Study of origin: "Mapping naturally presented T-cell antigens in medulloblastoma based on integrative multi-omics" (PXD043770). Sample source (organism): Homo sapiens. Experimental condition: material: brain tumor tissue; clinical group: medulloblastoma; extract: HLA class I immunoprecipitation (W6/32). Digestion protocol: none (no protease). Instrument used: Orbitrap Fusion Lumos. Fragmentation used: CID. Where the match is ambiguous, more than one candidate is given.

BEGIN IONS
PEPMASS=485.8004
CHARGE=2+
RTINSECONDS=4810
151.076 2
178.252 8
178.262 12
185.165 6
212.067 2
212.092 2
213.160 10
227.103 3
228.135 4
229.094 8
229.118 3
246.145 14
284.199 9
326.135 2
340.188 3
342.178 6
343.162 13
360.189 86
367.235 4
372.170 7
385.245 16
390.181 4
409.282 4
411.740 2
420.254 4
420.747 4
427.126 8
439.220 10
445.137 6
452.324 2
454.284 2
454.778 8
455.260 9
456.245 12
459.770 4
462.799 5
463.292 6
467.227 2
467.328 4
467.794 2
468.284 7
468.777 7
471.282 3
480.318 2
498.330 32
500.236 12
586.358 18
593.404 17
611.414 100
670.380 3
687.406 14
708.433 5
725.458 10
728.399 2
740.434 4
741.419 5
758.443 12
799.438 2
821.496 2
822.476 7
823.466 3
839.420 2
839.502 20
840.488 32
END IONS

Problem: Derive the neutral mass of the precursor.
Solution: Take the m/z, subtract 1.00728, multiply what remains by 2, and you get 969.586 Da.

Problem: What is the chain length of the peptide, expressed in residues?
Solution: Length: 9 residues.

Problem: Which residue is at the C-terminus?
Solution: Residue: leucine or isoleucine (L/I).

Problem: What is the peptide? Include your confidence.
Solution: VLATLLNNL
ID confidence: 0.99
Not ruled out: none

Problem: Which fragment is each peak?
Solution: 185.17 -> a2 | 213.16 -> b2 | 228.14 -> y2-H2O | 229.09 -> int. NN | 229.12 -> y2-NH3 | 246.15 -> y2 | 284.20 -> b3 | 342.18 -> y3-H2O | 343.16 -> y3-NH3 | 360.19 -> y3 | 367.24 -> b4-H2O | 385.25 -> b4 | 455.26 -> y4-H2O | 456.25 -> y4-NH3 | 480.32 -> b5-H2O | 498.33 -> b5 | 586.36 -> y5 | 593.40 -> b6-H2O | 611.41 -> b6 | 670.38 -> y6-NH3 | 687.41 -> y6 | 708.43 -> b7-NH3 | 725.46 -> b7 | 740.43 -> y7-H2O | 741.42 -> y7-NH3 | 758.44 -> y7 | 821.50 -> b8-H2O | 822.48 -> b8-NH3 | 839.50 -> b8

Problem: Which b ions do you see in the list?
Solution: b2, b3, b4, b5, b6, b7 and b8.